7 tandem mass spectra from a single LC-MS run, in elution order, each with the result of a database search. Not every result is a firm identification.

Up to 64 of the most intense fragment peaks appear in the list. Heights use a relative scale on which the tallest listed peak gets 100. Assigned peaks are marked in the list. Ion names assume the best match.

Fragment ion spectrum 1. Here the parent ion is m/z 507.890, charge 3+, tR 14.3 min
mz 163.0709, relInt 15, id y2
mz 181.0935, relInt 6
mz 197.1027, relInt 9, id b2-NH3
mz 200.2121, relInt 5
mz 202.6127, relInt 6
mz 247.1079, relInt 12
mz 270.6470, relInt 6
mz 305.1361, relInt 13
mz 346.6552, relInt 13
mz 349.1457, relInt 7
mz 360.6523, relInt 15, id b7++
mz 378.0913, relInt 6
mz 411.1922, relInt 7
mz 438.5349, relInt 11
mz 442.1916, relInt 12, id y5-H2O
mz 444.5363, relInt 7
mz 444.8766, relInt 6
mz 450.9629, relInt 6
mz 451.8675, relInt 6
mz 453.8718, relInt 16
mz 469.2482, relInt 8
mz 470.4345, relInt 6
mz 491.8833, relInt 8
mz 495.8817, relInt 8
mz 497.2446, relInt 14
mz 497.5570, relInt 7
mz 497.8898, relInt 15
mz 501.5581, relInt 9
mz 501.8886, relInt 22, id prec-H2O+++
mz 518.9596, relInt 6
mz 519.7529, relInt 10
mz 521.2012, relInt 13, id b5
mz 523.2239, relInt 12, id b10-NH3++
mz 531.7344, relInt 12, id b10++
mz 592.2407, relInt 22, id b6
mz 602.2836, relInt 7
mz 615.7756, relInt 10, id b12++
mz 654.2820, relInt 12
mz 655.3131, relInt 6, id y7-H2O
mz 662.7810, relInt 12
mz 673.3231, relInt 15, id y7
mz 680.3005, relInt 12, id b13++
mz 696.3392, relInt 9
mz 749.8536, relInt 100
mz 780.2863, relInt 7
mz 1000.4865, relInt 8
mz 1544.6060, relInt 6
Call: GRGPEAQEGRPAESG and an aluminium ion in place of three protons (+23.958 Da), position not fixed by the fragments
Conf.: 0.90
Close rivals: none

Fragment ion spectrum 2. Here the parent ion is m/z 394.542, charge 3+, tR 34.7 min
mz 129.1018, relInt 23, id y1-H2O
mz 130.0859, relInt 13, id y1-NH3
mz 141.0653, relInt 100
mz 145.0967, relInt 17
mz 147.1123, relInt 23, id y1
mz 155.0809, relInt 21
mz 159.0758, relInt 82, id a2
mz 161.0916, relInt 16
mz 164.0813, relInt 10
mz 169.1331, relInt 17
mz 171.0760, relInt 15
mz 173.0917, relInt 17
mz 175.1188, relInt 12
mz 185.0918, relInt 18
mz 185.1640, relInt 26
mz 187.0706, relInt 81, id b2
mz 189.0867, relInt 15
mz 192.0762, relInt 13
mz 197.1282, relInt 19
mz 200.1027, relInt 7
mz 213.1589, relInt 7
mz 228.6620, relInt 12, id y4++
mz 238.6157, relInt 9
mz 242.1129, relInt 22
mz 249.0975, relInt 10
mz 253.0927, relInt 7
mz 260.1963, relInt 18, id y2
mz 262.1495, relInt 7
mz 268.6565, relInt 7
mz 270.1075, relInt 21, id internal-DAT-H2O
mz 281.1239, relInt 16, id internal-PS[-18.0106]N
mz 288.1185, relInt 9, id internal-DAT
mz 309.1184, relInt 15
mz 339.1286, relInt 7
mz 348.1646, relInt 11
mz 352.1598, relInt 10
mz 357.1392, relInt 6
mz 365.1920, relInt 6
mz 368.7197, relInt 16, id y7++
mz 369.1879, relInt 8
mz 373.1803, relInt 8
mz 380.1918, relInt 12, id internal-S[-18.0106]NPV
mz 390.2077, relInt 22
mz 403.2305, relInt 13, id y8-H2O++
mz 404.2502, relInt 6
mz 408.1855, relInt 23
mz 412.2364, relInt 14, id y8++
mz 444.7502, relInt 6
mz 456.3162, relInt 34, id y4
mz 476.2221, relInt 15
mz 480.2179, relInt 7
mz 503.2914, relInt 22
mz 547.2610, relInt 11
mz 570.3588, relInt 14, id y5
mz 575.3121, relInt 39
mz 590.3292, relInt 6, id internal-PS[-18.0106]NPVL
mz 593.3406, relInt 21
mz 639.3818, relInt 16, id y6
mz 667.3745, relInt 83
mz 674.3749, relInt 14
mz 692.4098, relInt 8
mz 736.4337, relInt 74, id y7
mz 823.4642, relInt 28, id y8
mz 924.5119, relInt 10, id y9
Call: ADATSPS[-18.0106]NPVLK
Conf.: 0.90
Close rivals: none
Chemical formula: C51H84N14O18
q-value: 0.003

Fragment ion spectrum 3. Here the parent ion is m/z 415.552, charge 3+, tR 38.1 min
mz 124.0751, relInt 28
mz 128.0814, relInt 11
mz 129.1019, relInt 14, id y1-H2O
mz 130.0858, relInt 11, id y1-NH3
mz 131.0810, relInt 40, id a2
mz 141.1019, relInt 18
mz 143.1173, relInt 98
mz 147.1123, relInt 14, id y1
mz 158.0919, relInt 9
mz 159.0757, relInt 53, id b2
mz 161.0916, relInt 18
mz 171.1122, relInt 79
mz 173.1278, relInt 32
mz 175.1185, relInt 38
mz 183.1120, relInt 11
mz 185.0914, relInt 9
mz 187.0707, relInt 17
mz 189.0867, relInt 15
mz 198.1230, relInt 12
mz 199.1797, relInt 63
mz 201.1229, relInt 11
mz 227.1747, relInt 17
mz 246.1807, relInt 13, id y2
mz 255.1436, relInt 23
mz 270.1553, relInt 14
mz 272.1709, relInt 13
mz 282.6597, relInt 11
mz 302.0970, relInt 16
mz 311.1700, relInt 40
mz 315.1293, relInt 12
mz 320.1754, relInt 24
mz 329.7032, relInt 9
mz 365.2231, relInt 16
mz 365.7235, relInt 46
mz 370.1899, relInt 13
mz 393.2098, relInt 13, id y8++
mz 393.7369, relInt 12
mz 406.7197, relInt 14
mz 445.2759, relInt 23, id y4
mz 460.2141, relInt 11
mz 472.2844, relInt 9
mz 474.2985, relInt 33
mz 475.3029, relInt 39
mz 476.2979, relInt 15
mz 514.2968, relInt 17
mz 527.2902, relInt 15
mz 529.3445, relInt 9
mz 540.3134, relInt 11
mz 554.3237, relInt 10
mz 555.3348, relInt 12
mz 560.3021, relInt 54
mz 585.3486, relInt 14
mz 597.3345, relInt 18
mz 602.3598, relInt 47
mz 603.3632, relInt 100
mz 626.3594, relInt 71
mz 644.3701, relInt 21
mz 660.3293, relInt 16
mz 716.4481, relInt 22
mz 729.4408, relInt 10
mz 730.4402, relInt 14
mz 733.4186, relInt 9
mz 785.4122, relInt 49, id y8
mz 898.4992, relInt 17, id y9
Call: GTTSLGSVN[-17.0265]AQVK
Conf.: 0.35
Close rivals: something else [0.65]

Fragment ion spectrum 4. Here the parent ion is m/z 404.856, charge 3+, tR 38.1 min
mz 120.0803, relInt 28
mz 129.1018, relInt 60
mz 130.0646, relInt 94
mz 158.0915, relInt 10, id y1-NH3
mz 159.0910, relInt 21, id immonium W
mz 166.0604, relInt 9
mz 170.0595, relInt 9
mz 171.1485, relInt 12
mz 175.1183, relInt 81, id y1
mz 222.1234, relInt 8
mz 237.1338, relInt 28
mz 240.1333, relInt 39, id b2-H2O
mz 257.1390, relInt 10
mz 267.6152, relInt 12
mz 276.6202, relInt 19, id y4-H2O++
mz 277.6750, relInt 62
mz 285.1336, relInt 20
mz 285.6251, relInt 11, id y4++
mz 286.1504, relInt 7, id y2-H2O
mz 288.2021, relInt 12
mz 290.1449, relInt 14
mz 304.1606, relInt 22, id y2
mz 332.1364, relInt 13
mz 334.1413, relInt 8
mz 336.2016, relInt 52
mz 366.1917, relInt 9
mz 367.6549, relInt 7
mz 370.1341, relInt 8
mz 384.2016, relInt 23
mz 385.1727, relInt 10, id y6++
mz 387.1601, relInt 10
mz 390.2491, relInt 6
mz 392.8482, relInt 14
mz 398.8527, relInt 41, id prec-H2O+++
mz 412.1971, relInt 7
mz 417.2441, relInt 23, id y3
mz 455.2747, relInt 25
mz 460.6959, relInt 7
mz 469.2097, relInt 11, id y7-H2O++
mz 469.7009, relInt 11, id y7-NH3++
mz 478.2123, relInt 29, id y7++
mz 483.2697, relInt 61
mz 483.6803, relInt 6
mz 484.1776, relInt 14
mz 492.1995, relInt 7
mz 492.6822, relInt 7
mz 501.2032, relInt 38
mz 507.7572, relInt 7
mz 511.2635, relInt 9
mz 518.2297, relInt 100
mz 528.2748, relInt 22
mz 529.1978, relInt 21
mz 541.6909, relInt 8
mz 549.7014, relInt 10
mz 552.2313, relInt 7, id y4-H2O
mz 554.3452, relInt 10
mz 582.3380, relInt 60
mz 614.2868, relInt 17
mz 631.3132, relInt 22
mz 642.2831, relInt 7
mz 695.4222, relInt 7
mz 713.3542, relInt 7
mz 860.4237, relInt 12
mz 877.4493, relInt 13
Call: EKWAQELER, carrying an aluminium ion in place of three protons (+23.958 Da) at an undetermined site
Conf.: 0.90
Close rivals: none

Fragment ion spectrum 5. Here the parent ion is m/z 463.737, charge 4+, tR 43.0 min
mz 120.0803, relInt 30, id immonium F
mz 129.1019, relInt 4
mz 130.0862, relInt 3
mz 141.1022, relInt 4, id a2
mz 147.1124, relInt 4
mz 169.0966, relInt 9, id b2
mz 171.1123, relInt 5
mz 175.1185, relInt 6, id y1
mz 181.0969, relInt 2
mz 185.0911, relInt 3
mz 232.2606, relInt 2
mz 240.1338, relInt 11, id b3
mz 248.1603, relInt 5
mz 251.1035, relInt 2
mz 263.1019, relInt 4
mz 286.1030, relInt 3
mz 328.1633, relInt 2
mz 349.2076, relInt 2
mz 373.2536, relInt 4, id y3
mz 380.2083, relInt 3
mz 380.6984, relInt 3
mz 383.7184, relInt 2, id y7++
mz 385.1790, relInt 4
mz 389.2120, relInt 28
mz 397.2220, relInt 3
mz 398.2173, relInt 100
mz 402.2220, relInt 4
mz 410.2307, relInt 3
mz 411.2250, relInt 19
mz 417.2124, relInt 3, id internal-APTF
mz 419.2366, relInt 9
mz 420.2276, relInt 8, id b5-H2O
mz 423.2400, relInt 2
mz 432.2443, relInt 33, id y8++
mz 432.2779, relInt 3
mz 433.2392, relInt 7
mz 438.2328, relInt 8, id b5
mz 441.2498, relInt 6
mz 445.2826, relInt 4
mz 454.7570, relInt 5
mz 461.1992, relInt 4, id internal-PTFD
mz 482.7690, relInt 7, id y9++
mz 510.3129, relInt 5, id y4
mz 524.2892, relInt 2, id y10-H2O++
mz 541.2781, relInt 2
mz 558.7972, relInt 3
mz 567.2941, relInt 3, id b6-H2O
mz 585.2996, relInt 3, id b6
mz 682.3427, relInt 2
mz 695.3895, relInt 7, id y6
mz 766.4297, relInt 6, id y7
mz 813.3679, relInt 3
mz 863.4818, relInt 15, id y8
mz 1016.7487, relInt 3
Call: PAAPTFDSTTPANAHVVR
Conf.: 0.99
Close rivals: none
Chemical formula: C81H126N24O26
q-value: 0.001

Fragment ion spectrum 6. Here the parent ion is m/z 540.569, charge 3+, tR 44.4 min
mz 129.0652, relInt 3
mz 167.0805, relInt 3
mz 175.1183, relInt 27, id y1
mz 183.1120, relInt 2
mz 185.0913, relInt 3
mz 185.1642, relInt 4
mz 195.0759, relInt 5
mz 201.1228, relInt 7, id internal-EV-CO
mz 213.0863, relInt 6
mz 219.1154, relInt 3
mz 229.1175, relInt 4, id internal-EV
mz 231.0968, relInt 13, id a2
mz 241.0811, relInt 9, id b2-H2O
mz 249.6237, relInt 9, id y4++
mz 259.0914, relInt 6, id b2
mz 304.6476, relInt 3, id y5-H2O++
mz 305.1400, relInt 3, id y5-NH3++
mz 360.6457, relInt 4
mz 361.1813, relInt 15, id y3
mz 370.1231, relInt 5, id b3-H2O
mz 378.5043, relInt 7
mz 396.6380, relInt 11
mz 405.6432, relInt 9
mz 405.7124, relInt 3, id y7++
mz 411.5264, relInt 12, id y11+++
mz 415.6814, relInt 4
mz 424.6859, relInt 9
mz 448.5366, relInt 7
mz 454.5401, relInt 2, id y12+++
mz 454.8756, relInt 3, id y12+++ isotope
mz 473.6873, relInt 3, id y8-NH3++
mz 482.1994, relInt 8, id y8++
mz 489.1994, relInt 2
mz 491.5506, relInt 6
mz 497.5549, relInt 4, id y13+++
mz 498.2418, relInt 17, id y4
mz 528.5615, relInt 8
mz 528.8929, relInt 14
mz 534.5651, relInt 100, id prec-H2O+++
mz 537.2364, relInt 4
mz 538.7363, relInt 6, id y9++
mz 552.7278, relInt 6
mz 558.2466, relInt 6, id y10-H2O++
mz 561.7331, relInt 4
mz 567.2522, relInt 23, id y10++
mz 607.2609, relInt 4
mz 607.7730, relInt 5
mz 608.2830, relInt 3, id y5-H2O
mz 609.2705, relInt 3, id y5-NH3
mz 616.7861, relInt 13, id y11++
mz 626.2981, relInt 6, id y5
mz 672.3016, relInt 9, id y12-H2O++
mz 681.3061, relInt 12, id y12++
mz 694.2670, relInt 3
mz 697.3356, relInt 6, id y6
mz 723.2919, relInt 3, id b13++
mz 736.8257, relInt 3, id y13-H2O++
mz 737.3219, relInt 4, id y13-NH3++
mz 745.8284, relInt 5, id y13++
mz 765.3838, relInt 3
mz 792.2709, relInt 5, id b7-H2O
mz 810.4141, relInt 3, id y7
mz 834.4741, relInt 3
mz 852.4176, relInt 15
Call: EEEVGLDLAQHGER with a calcium ion in place of two protons (+37.947 Da) (unlocalised)
Conf.: 0.90
Close rivals: none

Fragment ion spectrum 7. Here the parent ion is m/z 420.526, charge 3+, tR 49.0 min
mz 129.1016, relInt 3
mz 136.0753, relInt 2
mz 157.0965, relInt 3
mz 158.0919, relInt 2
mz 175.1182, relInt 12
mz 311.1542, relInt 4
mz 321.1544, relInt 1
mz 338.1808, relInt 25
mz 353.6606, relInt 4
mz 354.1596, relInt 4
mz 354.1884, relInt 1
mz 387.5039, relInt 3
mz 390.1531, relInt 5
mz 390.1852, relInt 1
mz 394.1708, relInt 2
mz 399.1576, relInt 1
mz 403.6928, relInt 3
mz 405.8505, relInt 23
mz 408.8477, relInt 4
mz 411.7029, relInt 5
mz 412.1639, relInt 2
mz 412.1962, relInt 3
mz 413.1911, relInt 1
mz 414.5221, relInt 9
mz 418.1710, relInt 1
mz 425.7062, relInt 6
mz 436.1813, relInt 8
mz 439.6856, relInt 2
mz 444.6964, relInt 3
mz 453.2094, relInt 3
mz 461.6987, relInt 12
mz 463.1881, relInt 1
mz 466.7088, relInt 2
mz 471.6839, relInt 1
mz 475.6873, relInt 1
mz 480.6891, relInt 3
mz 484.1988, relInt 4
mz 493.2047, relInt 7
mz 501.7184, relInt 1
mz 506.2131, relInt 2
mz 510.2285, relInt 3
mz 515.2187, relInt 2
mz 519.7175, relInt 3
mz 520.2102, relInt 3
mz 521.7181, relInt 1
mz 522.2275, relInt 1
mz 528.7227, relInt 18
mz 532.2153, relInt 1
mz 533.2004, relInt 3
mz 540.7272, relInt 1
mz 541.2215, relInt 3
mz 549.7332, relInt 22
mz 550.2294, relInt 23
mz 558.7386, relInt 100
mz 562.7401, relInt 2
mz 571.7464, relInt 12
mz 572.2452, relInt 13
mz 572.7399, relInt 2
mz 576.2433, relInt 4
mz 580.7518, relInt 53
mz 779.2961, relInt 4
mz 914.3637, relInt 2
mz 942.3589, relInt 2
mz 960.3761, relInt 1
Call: none found

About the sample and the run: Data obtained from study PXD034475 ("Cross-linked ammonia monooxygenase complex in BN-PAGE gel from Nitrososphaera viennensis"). The specimen is from Nitrososphaera viennensis EN76. The study investigates the subunit composition and structure of the archaeal ammonia monooxygenase (AMO) complex. This dataset holds the in-gel DSSO cross-linking of the AMO band cut from a blue-native PAGE gel of Nitrososphaera viennensis membrane extracts, one sample measured with and without FAIMS at several compensation voltages. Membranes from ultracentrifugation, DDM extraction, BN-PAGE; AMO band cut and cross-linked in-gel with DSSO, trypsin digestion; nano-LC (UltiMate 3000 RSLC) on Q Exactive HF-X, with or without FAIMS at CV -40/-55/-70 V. The sample: strain: EN76; material: membrane protein complex (ammonia monooxygenase band); treatment: DSSO cross-linking; medium: freshwater medium with ammonium chloride and pyruvate, continuous culture; extract: DDM membrane extract, BN-PAGE band 7. Proteolysis was carried out with trypsin. Fragmented using HCD.